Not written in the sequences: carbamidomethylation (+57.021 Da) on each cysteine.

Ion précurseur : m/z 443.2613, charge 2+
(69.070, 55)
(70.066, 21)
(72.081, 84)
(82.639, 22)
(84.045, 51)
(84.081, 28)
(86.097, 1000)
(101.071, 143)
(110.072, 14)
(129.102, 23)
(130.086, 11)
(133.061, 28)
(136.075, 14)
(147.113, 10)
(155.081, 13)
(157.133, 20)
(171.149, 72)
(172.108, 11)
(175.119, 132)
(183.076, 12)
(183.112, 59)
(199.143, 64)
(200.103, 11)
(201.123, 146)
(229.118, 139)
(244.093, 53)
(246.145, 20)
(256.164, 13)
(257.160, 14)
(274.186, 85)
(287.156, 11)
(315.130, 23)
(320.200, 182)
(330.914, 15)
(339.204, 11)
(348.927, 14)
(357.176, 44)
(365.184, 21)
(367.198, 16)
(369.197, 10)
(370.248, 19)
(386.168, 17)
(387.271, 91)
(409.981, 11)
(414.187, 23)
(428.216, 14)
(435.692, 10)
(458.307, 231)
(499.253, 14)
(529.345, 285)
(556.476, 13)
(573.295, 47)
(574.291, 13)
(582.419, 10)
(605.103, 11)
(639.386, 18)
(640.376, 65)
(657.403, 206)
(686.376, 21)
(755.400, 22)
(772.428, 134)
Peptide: IDQAALVR (0.99)
Modifications: none; Molecular formula: C38H68N12O12; From protein: Murein transglycosylase (BATR1942_04790, A0ABM5LVQ9); Location: 24-31; Measured neutral mass: 884.508 Da; Order taken from the database: none
What each peak is: 72.081 imm V, 84.045 imm Q-17, 86.097 imm L/I, 101.071 imm Q, 172.108 int QA-28, 175.119 y1, 200.103 int QA, 201.123 a2, 229.118 b2, 244.093 int DQ, 256.164 int AAL, 257.160 y2-17, 274.186 y2, 315.130 int DQA, 357.176 b3, 370.248 y3-17, 386.168 int DQAA, 387.271 y3, 428.216 b4, 458.307 y4, 499.253 b5, 529.345 y5, 640.376 y6-17, 657.403 y6, 755.400 y7-17, 772.428 y7

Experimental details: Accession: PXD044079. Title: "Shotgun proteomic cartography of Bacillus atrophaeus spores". The sample was obtained from Bacillus atrophaeus ATCC 9372. The sample: strain: ATCC 9372; material: spores; extract: SDS-PAGE single band, trypsin digest. Enzyme used for proteolysis: trypsin. The instrument was Q Exactive HF.